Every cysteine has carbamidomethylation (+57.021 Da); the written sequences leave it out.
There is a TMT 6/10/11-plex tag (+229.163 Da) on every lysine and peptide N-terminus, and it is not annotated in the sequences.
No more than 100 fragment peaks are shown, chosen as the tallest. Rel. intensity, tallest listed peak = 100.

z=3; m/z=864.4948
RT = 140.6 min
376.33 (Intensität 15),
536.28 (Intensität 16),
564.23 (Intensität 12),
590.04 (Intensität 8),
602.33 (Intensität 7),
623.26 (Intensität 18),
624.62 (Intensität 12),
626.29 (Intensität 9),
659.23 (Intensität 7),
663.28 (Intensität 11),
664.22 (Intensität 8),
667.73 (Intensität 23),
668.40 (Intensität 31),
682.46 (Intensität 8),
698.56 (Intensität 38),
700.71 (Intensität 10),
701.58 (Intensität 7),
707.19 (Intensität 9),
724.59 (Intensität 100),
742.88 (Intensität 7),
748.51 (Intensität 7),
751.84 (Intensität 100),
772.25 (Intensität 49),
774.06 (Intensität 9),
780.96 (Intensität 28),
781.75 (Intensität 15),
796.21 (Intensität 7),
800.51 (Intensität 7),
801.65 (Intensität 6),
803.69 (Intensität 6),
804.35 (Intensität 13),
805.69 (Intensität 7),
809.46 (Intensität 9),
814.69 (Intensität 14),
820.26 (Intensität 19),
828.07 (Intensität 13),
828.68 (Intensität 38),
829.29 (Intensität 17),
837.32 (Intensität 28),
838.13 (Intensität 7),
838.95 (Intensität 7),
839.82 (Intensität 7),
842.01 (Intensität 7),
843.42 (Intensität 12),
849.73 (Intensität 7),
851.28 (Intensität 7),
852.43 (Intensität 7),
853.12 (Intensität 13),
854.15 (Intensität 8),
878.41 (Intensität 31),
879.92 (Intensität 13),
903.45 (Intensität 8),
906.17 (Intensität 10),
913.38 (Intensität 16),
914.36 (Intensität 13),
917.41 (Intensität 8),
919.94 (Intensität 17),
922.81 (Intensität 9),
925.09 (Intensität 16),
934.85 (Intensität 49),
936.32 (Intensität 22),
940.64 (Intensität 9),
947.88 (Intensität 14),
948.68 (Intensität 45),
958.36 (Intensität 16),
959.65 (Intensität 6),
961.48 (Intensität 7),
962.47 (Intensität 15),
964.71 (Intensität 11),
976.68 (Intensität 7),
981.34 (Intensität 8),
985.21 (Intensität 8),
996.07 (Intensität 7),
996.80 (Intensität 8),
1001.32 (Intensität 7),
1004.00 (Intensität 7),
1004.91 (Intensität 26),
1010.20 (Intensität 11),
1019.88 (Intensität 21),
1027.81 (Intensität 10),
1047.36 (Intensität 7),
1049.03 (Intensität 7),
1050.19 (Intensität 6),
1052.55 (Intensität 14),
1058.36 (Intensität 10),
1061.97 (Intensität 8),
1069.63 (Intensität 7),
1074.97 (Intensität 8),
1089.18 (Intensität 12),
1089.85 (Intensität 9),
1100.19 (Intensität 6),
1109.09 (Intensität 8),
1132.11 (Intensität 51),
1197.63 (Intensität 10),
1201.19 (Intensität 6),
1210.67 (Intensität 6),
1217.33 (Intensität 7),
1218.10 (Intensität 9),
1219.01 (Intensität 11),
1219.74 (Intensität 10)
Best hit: SQEILIPTHFFIVLTSCK
ID confidence: 0.99
Modifications: only the fixed ones | Calculated monoisotopic mass: 2590.4599 Da | Mass error: +1.0 ppm | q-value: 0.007 | Protein: Ectonucleotide pyrophosphatase/phosphodiesterase family member 1 (Enpp1, P06802) | Observed mass: 2590.463 Da | Stretches of unproven order: S1-L5, P7-F10
Peak assignments: y(1) (376.33), y(2) (536.28), y(3) (623.26), b(10)^2+ (698.56), y(4) (724.59), b(11)^2+ (772.25), b(5) (800.51), b(12)^2+ (828.68), y(5) (837.32), y(5) M+1 (838.13), b(13)^2+ (878.41), b(6) (913.38), b(14)^2+ (934.85), y(6) (936.32), b(15)^2+ (985.21)

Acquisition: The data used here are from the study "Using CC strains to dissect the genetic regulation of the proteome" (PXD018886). The material is from Mus musculus. The digest was prepared with trypsin. Measured on Orbitrap Fusion Lumos (CID). Fragments were measured at unit resolution, so match them within 0.5 m/z.